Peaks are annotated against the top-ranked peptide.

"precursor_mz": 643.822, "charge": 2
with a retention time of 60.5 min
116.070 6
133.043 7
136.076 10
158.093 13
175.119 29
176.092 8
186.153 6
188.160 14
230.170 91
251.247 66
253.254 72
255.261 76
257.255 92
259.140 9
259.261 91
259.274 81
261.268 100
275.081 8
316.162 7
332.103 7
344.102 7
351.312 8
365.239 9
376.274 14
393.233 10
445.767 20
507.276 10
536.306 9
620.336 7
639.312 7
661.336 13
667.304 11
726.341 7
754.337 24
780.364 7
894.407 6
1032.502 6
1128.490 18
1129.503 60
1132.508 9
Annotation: y1 175.119 | y6 620.336 | y7 780.364 | y8 894.407 | b1 393.233 | b2 507.276 | b3 667.304 | b4 754.337 | y1-NH3 158.093 | y2-NH3 259.140 | y3-NH3 316.162 | a1 365.239 | a3 639.312 | a4 726.341 | immonium C(cam) 133.043 | immonium Y 136.076 | tag ion 230.170
Sequences that fit:
#1 [TMT6plex]-YNC[Carbamidomethyl]SVTGTR	0.99
Backbone bonds with an ion: 5 of 8 | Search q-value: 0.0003 | Source protein: procollagen-lysine 5-dioxygenase (MGAL_10B048243, A0A8B6E669) | Location: 689-697 | Species: Mytilus galloprovincialis | Order not fixed by the main ion series: V5-T8

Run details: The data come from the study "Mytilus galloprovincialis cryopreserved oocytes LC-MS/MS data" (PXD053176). Taxonomy: Mytilus galloprovincialis. Conditions of this sample: material: oocytes; multiplexed conditions: seawater control, DMSO 1.5 M, ethylene glycol 1.5 M, each cryoprotectant with flash freezing or monitored slow freezing; fraction: 3. Digest: trypsin. What were the spectra measured on? LTQ Orbitrap Elite.